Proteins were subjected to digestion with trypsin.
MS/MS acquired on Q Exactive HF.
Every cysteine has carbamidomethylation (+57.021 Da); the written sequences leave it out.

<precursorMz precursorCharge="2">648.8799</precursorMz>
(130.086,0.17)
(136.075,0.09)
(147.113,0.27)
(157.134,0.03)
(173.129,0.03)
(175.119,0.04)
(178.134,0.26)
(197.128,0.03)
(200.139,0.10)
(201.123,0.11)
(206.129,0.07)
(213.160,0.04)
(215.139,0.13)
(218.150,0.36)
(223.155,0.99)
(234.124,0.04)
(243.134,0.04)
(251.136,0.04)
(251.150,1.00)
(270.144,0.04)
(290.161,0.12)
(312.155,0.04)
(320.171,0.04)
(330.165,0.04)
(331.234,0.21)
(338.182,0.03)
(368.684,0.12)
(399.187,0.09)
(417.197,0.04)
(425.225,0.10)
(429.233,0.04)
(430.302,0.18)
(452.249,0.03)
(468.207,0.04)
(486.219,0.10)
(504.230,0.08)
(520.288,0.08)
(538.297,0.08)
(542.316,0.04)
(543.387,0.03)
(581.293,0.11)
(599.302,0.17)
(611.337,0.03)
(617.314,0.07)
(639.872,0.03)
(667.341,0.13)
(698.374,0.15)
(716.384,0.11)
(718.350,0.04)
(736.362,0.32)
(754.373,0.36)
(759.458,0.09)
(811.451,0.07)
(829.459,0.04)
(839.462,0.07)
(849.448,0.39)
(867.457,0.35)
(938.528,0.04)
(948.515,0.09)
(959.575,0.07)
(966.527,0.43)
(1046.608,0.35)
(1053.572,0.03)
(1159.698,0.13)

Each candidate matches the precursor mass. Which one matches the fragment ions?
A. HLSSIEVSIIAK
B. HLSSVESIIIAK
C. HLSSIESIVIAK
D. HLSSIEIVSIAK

HLSSIESIVIAK (C).

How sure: secure, 99%
Fragment assignments: 147.113 [y1], 218.150 [y2], 331.234 [y3], 430.302 [y4], 543.387 [y5], 759.458 [y7], 959.575 [y9], 1046.608 [y10], 1159.698 [y11], 251.150 [b2], 338.182 [b3], 538.297 [b5], 667.341 [b6], 754.373 [b7], 867.457 [b8], 966.527 [b9], 130.086 [y1-NH3], 200.139 [y2-H2O], 201.123 [y2-NH3], 320.171 [b3-H2O], 520.288 [b5-H2O], 736.362 [b7-H2O], 368.684 [b7-H2O 2+], 849.448 [b8-H2O], 425.225 [b8-H2O 2+], 948.515 [b9-H2O], 223.155 [a2], 839.462 [a8], 938.528 [a9], 639.872 [p-H2O 2+], 213.160 [IV internal], 215.139 [IE-CO internal], 243.134 [IE internal], 312.155 [SIE-H2O internal], 330.165 [SIE internal], 417.197 [SSIE internal], 429.233 [ESIV internal]